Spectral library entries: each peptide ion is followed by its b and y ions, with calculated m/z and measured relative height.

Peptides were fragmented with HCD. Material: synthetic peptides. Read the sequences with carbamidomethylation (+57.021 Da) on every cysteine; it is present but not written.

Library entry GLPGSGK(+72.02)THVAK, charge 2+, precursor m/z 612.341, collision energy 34
<pre>
> mz 147.11 abund 705 = y1
> mz 171.11 abund 180 = b2
> mz 218.15 abund 145 = y2
> mz 317.22 abund 56 = y3
> mz 325.19 abund 79 = b4
> mz 412.22 abund 78 = b5
> mz 450.25 abund 35 = y8++
> mz 454.24 abund 56 = b9++
> mz 454.28 abund 47 = y4
> mz 469.24 abund 220 = b6
> mz 478.76 abund 65 = y9++
> mz 527.29 abund 999 = y10++
> mz 555.32 abund 70 = y5
> mz 770.40 abund 125 = b8
> mz 812.46 abund 87 = y7
> mz 899.49 abund 146 = y8
> mz 907.46 abund 101 = b9
> mz 956.52 abund 306 = y9
> mz 1053.57 abund 230 = y10
</pre>

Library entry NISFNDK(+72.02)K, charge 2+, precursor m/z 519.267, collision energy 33
<pre>
> mz 147.11 abund 100 = y1
> mz 228.13 abund 238 = b2
> mz 315.17 abund 26 = b3
> mz 347.23 abund 377 = y2
> mz 362.19 abund 8 = y5++
> mz 462.26 abund 130 = y3
> mz 576.30 abund 176 = y4
> mz 723.37 abund 164 = y5
> mz 810.40 abund 999 = y6
> mz 923.48 abund 17 = y7
</pre>

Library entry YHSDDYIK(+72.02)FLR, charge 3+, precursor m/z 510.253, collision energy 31
<pre>
> mz 175.12 abund 322 = y1
> mz 218.14 abund 33 = y3++
> mz 288.20 abund 180 = y2
> mz 301.13 abund 212 = b2
> mz 309.61 abund 5 = b5++
> mz 318.20 abund 97 = y4++
> mz 374.74 abund 25 = y5++
> mz 388.16 abund 33 = b3
> mz 391.14 abund 3 = b6++
> mz 435.27 abund 596 = y3
> mz 447.69 abund 4 = b7++
> mz 503.19 abund 25 = b4
> mz 618.22 abund 251 = b5
> mz 621.28 abund 1 = b9++
> mz 635.39 abund 999 = y4
> mz 748.47 abund 126 = y5
> mz 781.28 abund 410 = b6
> mz 894.36 abund 135 = b7
> mz 911.53 abund 4 = y6
> mz 1094.48 abund 14 = b8
> mz 1241.55 abund 5 = b9
</pre>

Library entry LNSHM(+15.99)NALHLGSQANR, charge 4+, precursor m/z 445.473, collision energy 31
<pre>
> mz 175.12 abund 322 = y1
> mz 180.60 abund 27 = y3++
> mz 226.62 abund 76 = b4++
> mz 228.13 abund 114 = b2
> mz 288.15 abund 14 = y5++
> mz 289.16 abund 173 = y2
> mz 315.17 abund 18 = b3
> mz 345.50 abund 80 = b9+++
> mz 360.20 abund 343 = y3
> mz 392.67 abund 82 = b7++
> mz 441.73 abund 269 = y8++
> mz 452.23 abund 44 = b4
> mz 488.26 abund 34 = y4
> mz 497.58 abund 10 = b14+++
> mz 498.27 abund 156 = y9++
> mz 517.75 abund 159 = b9++
> mz 517.92 abund 469 = y14+++
> mz 533.79 abund 47 = y10++
> mz 555.93 abund 129 = y15+++
> mz 574.29 abund 24 = b10++
> mz 575.29 abund 165 = y5
> mz 590.81 abund 199 = y11++
> mz 632.31 abund 999 = y6
> mz 646.31 abund 52 = b12++
> mz 664.33 abund 38 = y12++
> mz 732.86 abund 151 = y13++
> mz 745.40 abund 492 = y7
> mz 784.34 abund 159 = b7
> mz 882.45 abund 83 = y8
> mz 897.42 abund 26 = b8
> mz 995.54 abund 36 = y9
</pre>

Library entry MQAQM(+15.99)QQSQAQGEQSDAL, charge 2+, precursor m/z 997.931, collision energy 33
<pre>
> mz 132.10 abund 207 = y1
> mz 203.14 abund 513 = y2
> mz 260.11 abund 999 = b2
> mz 331.14 abund 384 = b3
> mz 459.20 abund 393 = b4
> mz 606.24 abund 624 = b5
> mz 862.35 abund 564 = b7
> mz 1148.48 abund 410 = b10
</pre>

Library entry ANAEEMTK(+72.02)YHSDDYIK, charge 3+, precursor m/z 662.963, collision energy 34
<pre>
> mz 147.11 abund 586 = y1
> mz 186.09 abund 999 = b2
> mz 257.12 abund 222 = b3
> mz 260.20 abund 253 = y2
> mz 423.26 abund 118 = y3
> mz 439.21 abund 55 = y7++
> mz 520.74 abund 60 = y8++
> mz 538.29 abund 138 = y4
> mz 620.80 abund 128 = y9++
> mz 653.31 abund 95 = y5
> mz 671.32 abund 295 = y10++
> mz 736.84 abund 219 = y11++
> mz 740.35 abund 398 = y6
> mz 801.36 abund 267 = y12++
> mz 865.88 abund 98 = y13++
> mz 877.41 abund 606 = y7
> mz 901.40 abund 151 = y14++
> mz 1040.47 abund 450 = y8
> mz 1240.58 abund 191 = y9
> mz 1341.63 abund 153 = y10
</pre>

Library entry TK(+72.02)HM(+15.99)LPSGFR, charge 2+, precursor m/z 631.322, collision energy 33
<pre>
> mz 175.12 abund 127 = y1
> mz 302.17 abund 253 = b2
> mz 322.19 abund 24 = y2
> mz 379.21 abund 40 = y3
> mz 439.23 abund 410 = b3
> mz 466.24 abund 69 = y4
> mz 480.74 abund 824 = y8++
> mz 563.29 abund 999 = y5
> mz 580.80 abund 131 = y9++
> mz 586.27 abund 168 = b4
> mz 676.38 abund 657 = y6
> mz 699.35 abund 88 = b5
> mz 823.41 abund 440 = y7
> mz 960.47 abund 445 = y8
> mz 1087.52 abund 8 = b9
</pre>

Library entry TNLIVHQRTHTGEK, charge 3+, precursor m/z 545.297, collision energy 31
<pre>
> mz 147.11 abund 95 = y1
> mz 216.10 abund 14 = b2
> mz 276.16 abund 7 = y2
> mz 286.15 abund 21 = y5++
> mz 329.18 abund 484 = b3
> mz 333.18 abund 17 = y3
> mz 442.27 abund 151 = b4
> mz 532.30 abund 3 = b9++
> mz 541.33 abund 58 = b5
> mz 547.28 abund 14 = y9++
> mz 571.28 abund 3 = y5
> mz 651.36 abund 4 = b11++
> mz 653.35 abund 999 = y11++
> mz 709.90 abund 4 = y12++
> mz 1093.55 abund 15 = y9
</pre>

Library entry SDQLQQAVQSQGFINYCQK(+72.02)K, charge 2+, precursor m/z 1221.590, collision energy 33
<pre>
> mz 147.11 abund 672 = y1
> mz 203.07 abund 306 = b2
> mz 331.12 abund 871 = b3
> mz 347.23 abund 371 = y2
> mz 444.21 abund 376 = b4
> mz 700.33 abund 891 = b6
> mz 1213.58 abund 999 = b11
> mz 1229.60 abund 560 = y9
</pre>

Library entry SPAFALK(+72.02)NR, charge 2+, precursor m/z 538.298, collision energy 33
<pre>
> mz 175.12 abund 999 = y1
> mz 185.09 abund 915 = b2
> mz 256.13 abund 842 = b3
> mz 289.16 abund 158 = y2
> mz 403.20 abund 142 = b4
> mz 474.23 abund 115 = b5
> mz 489.28 abund 306 = y3
> mz 602.36 abund 516 = y4
> mz 673.40 abund 806 = y5
> mz 820.47 abund 500 = y6
> mz 891.50 abund 291 = y7
</pre>

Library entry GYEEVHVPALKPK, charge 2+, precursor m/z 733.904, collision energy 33
<pre>
> mz 147.11 abund 215 = y1
> mz 221.09 abund 245 = b2
> mz 244.17 abund 999 = y2
> mz 350.13 abund 138 = b3
> mz 358.16 abund 36 = b6++
> mz 372.26 abund 122 = y3
> mz 445.28 abund 62 = y8++
> mz 479.18 abund 176 = b4
> mz 559.34 abund 44 = y10++
> mz 578.25 abund 84 = b5
> mz 623.86 abund 72 = y11++
> mz 653.43 abund 697 = y6
> mz 715.30 abund 579 = b6
> mz 752.50 abund 179 = y7
> mz 814.37 abund 880 = b7
> mz 889.56 abund 288 = y8
> mz 982.46 abund 88 = b9
> mz 988.63 abund 91 = y9
> mz 1095.55 abund 77 = b10
> mz 1117.67 abund 72 = y10
> mz 1223.64 abund 126 = b11
</pre>

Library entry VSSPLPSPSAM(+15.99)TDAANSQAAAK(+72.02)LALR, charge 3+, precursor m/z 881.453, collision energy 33
<pre>
> mz 175.12 abund 394 = y1
> mz 187.11 abund 39 = b2
> mz 274.14 abund 36 = b3
> mz 288.20 abund 160 = y2
> mz 359.24 abund 268 = y3
> mz 371.19 abund 96 = b4
> mz 372.24 abund 38 = y6++
> mz 472.32 abund 350 = y4
> mz 484.28 abund 226 = b5
> mz 668.36 abund 116 = b7
> mz 672.44 abund 345 = y5
> mz 743.48 abund 568 = y6
> mz 765.41 abund 158 = b8
> mz 814.51 abund 963 = y7
> mz 852.45 abund 48 = b9
> mz 860.44 abund 48 = y16++
> mz 885.55 abund 999 = y8
> mz 988.00 abund 101 = y19++
> mz 1013.61 abund 354 = y9
> mz 1080.04 abund 133 = y21++
> mz 1100.64 abund 404 = y10
> mz 1214.69 abund 375 = y11
> mz 1285.72 abund 181 = y12
> mz 1428.67 abund 49 = b15
> mz 1471.79 abund 46 = y14
</pre>

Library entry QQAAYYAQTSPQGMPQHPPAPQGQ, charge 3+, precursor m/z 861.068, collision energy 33
<pre>
> mz 147.08 abund 71 = y1
> mz 204.10 abund 97 = y2
> mz 257.12 abund 72 = b2
> mz 328.16 abund 68 = b3
> mz 332.16 abund 35 = y3
> mz 399.20 abund 57 = b4
> mz 429.21 abund 404 = y4
> mz 500.25 abund 24 = y5
> mz 528.76 abund 62 = y10++
> mz 562.26 abund 103 = b5
> mz 597.30 abund 51 = y6
> mz 694.35 abund 999 = y7
> mz 725.33 abund 86 = b6
> mz 735.35 abund 76 = y14++
> mz 796.36 abund 75 = b7
> mz 831.41 abund 130 = y8
> mz 924.42 abund 48 = b8
> mz 959.47 abund 14 = y9
> mz 1025.47 abund 17 = b9
> mz 1041.48 abund 142 = b19++
> mz 1056.52 abund 747 = y10
> mz 1112.50 abund 42 = b10
> mz 1187.56 abund 44 = y11
> mz 1244.58 abund 189 = y12
> mz 1337.61 abund 22 = b12
> mz 1372.64 abund 14 = y13
> mz 1469.70 abund 215 = y14
> mz 1556.73 abund 25 = y15
> mz 1622.73 abund 13 = b15
</pre>

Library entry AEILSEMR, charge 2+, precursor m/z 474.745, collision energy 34
<pre>
> mz 175.12 abund 235 = y1
> mz 201.09 abund 717 = b2
> mz 306.16 abund 415 = y2
> mz 314.17 abund 133 = b3
> mz 435.20 abund 74 = y3
> mz 522.23 abund 863 = y4
> mz 635.32 abund 999 = y5
> mz 748.40 abund 736 = y6
> mz 877.44 abund 41 = y7
</pre>